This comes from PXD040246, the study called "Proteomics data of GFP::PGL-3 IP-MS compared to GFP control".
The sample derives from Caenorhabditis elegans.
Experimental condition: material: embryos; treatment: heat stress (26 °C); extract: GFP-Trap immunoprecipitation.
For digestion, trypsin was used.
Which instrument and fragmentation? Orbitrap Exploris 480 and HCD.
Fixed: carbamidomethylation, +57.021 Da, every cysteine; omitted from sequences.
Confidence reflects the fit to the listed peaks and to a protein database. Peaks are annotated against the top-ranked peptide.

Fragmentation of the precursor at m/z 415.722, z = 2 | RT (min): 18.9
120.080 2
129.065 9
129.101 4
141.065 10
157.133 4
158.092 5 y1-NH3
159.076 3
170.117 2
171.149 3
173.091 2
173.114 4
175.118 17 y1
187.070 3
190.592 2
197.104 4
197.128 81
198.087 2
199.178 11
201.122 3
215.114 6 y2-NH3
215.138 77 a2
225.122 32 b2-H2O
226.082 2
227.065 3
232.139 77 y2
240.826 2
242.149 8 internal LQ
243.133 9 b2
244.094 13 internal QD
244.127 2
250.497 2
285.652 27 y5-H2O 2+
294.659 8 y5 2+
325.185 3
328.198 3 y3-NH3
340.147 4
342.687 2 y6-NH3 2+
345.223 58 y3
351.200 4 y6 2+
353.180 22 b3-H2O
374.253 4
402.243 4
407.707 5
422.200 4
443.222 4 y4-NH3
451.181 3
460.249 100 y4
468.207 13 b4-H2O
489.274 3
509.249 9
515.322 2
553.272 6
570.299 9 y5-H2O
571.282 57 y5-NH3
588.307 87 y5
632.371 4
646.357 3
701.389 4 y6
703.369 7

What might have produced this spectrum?
ELQDLGR
Confidence in the match: 99%